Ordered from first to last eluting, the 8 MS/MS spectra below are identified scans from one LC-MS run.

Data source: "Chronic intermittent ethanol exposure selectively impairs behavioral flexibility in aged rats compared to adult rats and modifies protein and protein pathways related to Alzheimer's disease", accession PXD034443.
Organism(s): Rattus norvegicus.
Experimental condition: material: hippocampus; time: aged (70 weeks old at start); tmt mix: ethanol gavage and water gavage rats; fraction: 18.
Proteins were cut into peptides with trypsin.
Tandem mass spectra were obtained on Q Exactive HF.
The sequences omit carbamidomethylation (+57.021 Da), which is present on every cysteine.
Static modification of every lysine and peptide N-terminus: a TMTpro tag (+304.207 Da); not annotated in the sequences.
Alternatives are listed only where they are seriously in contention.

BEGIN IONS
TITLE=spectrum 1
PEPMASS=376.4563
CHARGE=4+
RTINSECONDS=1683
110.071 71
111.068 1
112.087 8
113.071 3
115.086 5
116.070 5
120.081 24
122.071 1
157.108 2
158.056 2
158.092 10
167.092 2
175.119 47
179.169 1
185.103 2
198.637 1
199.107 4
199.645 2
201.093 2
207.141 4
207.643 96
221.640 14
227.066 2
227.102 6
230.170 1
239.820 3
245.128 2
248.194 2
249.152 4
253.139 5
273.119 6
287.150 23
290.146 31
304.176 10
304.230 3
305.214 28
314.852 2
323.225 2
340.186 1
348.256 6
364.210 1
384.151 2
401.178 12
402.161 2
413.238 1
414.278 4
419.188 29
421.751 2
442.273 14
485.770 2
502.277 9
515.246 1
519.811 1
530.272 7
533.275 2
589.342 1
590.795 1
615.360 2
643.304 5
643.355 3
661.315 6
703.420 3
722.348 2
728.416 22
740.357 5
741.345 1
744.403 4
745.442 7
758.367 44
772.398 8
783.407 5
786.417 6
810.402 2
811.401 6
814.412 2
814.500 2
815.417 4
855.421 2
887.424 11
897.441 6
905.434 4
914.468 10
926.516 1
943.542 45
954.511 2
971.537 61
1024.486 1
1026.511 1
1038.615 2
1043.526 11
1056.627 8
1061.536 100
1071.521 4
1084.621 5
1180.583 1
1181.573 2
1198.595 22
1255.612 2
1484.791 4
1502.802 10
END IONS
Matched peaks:
175.119,y1 +R
290.146,y2 +D
419.188,y3 +E
661.315,y5 +EL
758.367,y6 +P
914.468,y7 +R
1061.536,y8 +F
442.273,b1 +H
221.640,b1++
589.342,b2 +F
745.442,b3 +R
249.152,b3+++
421.751,b4++ +P
971.537,b5 +E
1084.621,b6 +L
157.108,y1-H2O
158.092,y1-NH3
273.119,y2-NH3
401.178,y3-H2O
402.161,y3-NH3
201.093,y3-H2O++
515.246,y4-NH3
643.304,y5-H2O
740.357,y6-H2O
741.345,y6-NH3
897.441,y7-NH3
1043.526,y8-H2O
728.416,b3-NH3
413.238,b4-NH3++
954.511,b5-NH3
414.278,a1
943.542,a5
1056.627,a6
1502.802,precursor
199.107,int(PE-CO)
227.102,int(PE)
304.176,int(FR)
340.186,int(PEL)
530.272,int(FRPE)
110.071,imm. H
112.087,imm. R-NH3
120.081,imm. F
305.214,cleaved tag
Leading candidate: HFRPELEDR
Reliability: 99%
Mass error: -0.1 ppm; Source protein: NADH dehydrogenase [ubiquinone] flavoprotein 1, mitochondrial (Ndufv1, A0A8I6ALF5)

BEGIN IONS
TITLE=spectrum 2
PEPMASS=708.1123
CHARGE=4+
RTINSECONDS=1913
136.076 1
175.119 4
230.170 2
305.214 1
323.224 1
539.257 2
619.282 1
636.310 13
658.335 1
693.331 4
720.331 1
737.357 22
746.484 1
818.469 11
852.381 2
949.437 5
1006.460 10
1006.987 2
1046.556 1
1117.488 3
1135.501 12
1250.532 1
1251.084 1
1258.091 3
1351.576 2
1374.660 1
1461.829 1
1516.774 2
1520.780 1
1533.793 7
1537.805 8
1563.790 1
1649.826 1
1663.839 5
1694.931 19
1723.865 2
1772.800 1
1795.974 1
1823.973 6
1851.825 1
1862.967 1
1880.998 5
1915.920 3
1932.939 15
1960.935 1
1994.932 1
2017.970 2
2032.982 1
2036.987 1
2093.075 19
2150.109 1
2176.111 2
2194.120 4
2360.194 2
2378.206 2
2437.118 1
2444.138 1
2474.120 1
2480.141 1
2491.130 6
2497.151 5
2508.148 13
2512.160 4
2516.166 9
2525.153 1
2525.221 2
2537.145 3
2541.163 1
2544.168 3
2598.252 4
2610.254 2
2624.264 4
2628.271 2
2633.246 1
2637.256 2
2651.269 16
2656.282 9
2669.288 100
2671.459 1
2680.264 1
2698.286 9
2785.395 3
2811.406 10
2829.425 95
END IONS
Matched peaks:
175.119,y1 +R
539.257,y4 +SYN
636.310,y5 +P
737.357,y6 +T
852.381,y7 +D
949.437,y8 +P
1006.460,y9 +G
1135.501,y10 +E
1250.532,y11 +D
1351.576,y12 +T
818.469,b4
1046.556,b6 +NN
1694.931,b9 +KTD
1823.973,b10 +E
1880.998,b11 +G
2093.075,b13 +PD
2194.120,b14 +T
2378.206,b16 +PS
619.282,y5-NH3
720.331,y6-NH3
1117.488,y10-H2O
1994.932,y15-NH3
1461.829,b7-NH3
2176.111,b14-H2O
2360.194,b16-H2O
1795.974,a10
2829.425,precursor
136.076,imm. Y
305.214,cleaved tag
Leading candidate: LREDNNKTDEGPDTPSYNR
Reliability: 99%
Mass error: +0.5 ppm

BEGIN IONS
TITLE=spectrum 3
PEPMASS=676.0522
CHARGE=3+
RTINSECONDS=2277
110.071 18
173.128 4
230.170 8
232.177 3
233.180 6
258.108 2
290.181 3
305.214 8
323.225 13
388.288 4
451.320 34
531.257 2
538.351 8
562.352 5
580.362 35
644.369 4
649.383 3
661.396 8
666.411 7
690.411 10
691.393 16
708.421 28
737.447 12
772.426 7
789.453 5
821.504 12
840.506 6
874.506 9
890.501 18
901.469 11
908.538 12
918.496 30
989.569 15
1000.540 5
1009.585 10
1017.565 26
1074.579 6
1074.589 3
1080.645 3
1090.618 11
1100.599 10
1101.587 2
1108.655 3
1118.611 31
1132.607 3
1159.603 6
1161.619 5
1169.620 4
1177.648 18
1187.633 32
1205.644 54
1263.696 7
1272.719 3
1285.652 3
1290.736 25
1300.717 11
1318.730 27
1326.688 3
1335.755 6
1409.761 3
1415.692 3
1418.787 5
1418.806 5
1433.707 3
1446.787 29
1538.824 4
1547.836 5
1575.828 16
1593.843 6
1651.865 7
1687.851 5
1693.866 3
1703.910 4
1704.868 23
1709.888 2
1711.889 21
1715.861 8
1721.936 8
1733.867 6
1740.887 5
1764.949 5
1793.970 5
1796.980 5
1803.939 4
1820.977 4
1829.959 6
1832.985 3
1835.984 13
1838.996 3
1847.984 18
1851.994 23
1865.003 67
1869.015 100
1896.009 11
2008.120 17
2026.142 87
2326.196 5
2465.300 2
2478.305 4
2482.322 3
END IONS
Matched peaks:
451.320,y1 +K
580.362,y2 +E
708.421,y3 +Q
821.504,y4 +L
908.538,y5 +S
1009.585,y6 +T
1108.655,y7 +V
661.396,b3 +RAE
789.453,b4 +Q
918.496,b5 +E
1017.565,b6 +V
1118.611,b7 +T
1205.644,b8 +S
1318.730,b9 +L
1446.787,b10 +Q
1575.828,b11 +E
562.352,y2-H2O
690.411,y3-H2O
691.393,y3-NH3
1547.836,y11-H2O
644.369,b3-NH3
772.426,b4-NH3
901.469,b5-NH3
1000.540,b6-NH3
1100.599,b7-H2O
1101.587,b7-NH3
1187.633,b8-H2O
1300.717,b9-H2O
890.501,a5
989.569,a6
1090.618,a7
1177.648,a8
1290.736,a9
1418.787,a10
2026.142,precursor
305.214,cleaved tag
Leading candidate: RAEQEVTSLQEK
Reliability: 99%
Mass error: -0.2 ppm; Source protein: Ecotropic viral integration site 5 (Evi5, A0A8I5ZM01)

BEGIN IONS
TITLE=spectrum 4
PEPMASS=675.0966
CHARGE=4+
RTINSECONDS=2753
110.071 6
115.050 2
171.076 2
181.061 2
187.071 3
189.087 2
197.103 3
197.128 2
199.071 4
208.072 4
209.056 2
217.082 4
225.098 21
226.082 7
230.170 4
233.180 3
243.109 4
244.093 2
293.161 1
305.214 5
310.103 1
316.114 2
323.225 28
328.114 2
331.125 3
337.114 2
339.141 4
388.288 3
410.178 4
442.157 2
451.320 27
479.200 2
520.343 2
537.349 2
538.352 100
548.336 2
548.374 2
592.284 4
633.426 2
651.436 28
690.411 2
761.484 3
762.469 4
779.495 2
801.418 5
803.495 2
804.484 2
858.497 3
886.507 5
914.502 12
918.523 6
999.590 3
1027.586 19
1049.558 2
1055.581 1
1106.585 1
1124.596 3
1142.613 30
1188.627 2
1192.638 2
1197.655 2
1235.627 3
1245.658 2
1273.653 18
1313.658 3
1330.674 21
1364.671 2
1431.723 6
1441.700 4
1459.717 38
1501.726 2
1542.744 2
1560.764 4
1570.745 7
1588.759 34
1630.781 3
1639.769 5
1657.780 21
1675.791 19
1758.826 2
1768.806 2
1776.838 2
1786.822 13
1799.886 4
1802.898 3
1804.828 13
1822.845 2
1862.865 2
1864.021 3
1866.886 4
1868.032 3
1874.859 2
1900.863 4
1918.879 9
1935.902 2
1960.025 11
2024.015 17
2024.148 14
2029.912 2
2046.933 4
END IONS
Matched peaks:
451.320,y1 +K
538.352,y2 +S
651.436,y3 +L
779.495,y4 +Q
801.418,b5
914.502,b6 +I
1027.586,b7 +I
1142.613,b8 +D
1273.653,b9 +M
1330.674,b10 +G
1459.717,b11 +E
1588.759,b12 +E
1675.791,b13 +S
1804.828,b14 +E
1918.879,b15 +N
2046.933,b16 +Q
520.343,y2-H2O
633.426,y3-H2O
761.484,y4-H2O
762.469,y4-NH3
1124.596,b8-H2O
1313.658,b10-NH3
1441.700,b11-H2O
1570.745,b12-H2O
1657.780,b13-H2O
1786.822,b14-H2O
1900.863,b15-H2O
2029.912,b16-NH3
886.507,a6
999.590,a7
1245.658,a9
1431.723,a11
1560.764,a12
1776.838,a14
187.071,int(GE)
189.087,int(ES-CO)
199.071,int(ES-H2O)
217.082,int(ES)
226.082,int(EN-H2O)
243.109,int(NQ)
244.093,int(EN)
316.114,int(GEE)
331.125,int(SEN)
410.178,int(HNAS)
110.071,imm. H
305.214,cleaved tag
Leading candidate: SHNASIIDMGEESENQLSK
Reliability: 99%
Mass error: +0.0 ppm; Source protein: Calcium-dependent secretion activator 1 (Cadps, Q62717)

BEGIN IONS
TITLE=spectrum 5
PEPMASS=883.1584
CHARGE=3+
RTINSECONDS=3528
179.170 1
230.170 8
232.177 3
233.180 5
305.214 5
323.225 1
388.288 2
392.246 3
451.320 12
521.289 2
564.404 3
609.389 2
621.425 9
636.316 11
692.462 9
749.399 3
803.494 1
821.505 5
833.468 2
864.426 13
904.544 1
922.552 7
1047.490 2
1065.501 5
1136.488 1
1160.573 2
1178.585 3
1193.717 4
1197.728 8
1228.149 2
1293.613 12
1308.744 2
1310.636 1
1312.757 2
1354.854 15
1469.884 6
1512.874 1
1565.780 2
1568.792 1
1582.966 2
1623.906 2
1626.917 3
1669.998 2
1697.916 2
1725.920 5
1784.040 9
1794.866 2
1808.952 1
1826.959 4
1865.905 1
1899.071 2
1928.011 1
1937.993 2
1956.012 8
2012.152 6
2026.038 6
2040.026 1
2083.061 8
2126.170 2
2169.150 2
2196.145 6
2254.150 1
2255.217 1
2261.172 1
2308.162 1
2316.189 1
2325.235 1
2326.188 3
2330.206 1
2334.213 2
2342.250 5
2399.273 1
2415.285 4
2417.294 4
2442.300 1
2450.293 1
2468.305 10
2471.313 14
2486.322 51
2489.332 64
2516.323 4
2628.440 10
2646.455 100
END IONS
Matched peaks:
451.320,y1 +K
564.404,y2 +I
621.425,y3 +G
692.462,y4 +A
821.505,y5 +E
922.552,y6 +T
1354.854,y7 +K
1469.884,y8 +D
1582.966,y9 +I
1669.998,y10 +S
1784.040,y11 +N
1899.071,y12 +D
2012.152,y13 +L
392.246,b1 +S
521.289,b2 +E
636.316,b3 +D
749.399,b4 +L
864.426,b5 +D
1065.501,b7 +NS
1178.585,b8 +I
1293.613,b9 +D
1725.920,b10 +K
1826.959,b11 +T
1956.012,b12 +E
803.494,y5-H2O
904.544,y6-H2O
1047.490,b7-H2O
1160.573,b8-H2O
1808.952,b11-H2O
1937.993,b12-H2O
1697.916,a10
1928.011,a12
305.214,cleaved tag
Leading candidate: SEDLDNSIDKTEAGIK
Reliability: 99%
Mass error: -0.0 ppm; Source protein: Structural maintenance of chromosomes protein 3 (Smc3, P97690)

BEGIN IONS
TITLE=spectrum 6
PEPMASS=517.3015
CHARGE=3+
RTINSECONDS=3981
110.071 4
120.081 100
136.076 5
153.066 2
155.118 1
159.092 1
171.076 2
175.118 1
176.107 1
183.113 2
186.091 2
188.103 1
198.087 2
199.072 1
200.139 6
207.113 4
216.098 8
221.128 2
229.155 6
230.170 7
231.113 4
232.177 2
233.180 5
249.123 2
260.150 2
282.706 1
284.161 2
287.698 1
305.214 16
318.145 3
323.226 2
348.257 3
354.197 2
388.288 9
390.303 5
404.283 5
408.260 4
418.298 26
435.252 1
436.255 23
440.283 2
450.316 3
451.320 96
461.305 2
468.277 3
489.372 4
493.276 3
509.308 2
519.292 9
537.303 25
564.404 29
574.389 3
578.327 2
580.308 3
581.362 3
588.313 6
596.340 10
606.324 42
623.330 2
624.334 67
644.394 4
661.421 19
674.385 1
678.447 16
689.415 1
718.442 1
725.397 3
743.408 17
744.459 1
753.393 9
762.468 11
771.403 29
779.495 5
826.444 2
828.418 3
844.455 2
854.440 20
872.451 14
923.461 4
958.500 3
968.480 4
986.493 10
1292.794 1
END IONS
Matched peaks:
451.320,y1 +K
564.404,y2 +L
282.706,y2++
678.447,y3 +N
779.495,y4 +T
436.255,b1 +M
537.303,b2 +T
624.334,b3 +S
771.403,b4 +F
872.451,b5 +T
986.493,b6 +N
661.421,y3-NH3
762.468,y4-NH3
519.292,b2-H2O
606.324,b3-H2O
753.393,b4-H2O
854.440,b5-H2O
968.480,b6-H2O
408.260,a1
509.308,a2
596.340,a3
743.408,a4
844.455,a5
958.500,a6
188.103,int(TN-CO)
198.087,int(TN-H2O)
216.098,int(TN)
221.128,int(FT-CO)
231.113,int(FT-H2O)
249.123,int(FT)
120.081,imm. F
305.214,cleaved tag
Leading candidate: MTSFTNLK
Reliability: 99%
Mass error: -0.3 ppm; Source protein: small monomeric GTPase (Rab33a, D3ZCU8)

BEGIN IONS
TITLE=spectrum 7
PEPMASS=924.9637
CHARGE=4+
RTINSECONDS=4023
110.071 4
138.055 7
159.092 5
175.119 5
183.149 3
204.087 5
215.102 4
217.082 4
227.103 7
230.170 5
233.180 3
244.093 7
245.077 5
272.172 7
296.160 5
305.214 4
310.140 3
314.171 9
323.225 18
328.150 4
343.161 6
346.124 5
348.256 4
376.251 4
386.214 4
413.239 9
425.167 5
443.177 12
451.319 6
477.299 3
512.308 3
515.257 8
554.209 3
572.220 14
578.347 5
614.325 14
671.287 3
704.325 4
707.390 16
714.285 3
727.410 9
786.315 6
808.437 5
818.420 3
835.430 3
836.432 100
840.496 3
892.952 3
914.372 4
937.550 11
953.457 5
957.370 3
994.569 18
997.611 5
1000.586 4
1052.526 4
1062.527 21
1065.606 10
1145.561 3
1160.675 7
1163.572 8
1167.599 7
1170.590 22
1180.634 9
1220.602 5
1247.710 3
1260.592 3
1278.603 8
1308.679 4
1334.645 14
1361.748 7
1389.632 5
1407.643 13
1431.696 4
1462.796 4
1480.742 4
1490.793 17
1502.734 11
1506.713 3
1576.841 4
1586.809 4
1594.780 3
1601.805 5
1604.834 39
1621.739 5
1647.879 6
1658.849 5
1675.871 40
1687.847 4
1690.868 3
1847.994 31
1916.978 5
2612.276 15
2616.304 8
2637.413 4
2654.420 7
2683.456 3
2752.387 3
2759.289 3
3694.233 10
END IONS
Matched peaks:
175.119,y1 +R
272.172,y2 +P
386.214,y3 +N
515.257,y4 +E
614.325,y5 +V
727.410,y6 +L
840.496,y7 +L
937.550,y8 +P
994.569,y9 +G
1065.606,y10 +A
1180.634,y11 +D
1308.679,y12 +Q
1480.742,y14 +GD
1594.780,y15 +N
997.611,b7
1160.675,b8 +Y
1247.710,b9 +S
1361.748,b10 +N
1490.793,b11 +E
1604.834,b12 +N
1675.871,b13 +A
1916.978,b16 +PGS
1658.849,b13-NH3
1462.796,a11
1576.841,a12
1647.879,a13
244.093,int(DAG)
343.161,int(VEN)
159.092,imm. W
305.214,cleaved tag
Leading candidate: RPAISPAYSNENAPGSWNGDQDAGPLLVENPR
Reliability: 99%
Mass error: +0.1 ppm; Source protein: Neuroligin-3 (Nlgn3, Q62889)

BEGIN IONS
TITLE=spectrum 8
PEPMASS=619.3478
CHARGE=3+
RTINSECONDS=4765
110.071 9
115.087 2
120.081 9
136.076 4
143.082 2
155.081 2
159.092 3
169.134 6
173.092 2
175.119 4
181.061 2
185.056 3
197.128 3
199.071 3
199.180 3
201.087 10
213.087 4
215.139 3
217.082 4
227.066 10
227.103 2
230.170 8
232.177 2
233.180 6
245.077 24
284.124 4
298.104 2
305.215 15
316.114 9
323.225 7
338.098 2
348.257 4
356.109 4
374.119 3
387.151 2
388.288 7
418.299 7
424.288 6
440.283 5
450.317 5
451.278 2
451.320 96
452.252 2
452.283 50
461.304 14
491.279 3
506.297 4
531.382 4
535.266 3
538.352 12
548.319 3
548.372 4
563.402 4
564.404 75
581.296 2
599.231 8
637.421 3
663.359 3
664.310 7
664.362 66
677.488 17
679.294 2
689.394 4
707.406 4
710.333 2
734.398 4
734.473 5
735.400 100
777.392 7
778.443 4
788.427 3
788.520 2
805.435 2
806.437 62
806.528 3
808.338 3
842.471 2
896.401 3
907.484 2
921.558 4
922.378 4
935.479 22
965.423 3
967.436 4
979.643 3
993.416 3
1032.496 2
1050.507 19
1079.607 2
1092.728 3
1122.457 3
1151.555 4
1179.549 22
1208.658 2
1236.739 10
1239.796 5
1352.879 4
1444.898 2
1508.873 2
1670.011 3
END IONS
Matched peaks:
451.320,y1 +K
564.404,y2 +L
677.488,y3 +L
806.528,y4 +E
921.558,y5 +D
452.283,b1 +F
664.362,b3 +PD
735.400,b4 +A
806.437,b5 +A
935.479,b6 +E
1050.507,b7 +D
1179.549,b8 +E
788.520,y4-H2O
788.427,b5-H2O
1032.496,b7-H2O
424.288,a1
707.406,a4
778.443,a5
907.484,a6
1151.555,a8
115.087,int(AA-CO)
143.082,int(AA)
173.092,int(AE-CO)
201.087,int(AE)
213.087,int(PD)
217.082,int(ED-CO)
227.066,int(ED-H2O)
245.077,int(ED)
284.124,int(PDA)
298.104,int(AED-H2O)
316.114,int(AED)
356.109,int(EDE-H2O)
374.119,int(EDE)
387.151,int(DAAE)
599.231,int(PDAAED)
120.081,imm. F
305.215,cleaved tag
Leading candidate: FPDAAEDELLK
Reliability: 99%
Mass error: -0.5 ppm; Source protein: IQ motif containing GTPase activating protein 1 (Iqgap1, A0A8I6AJK7)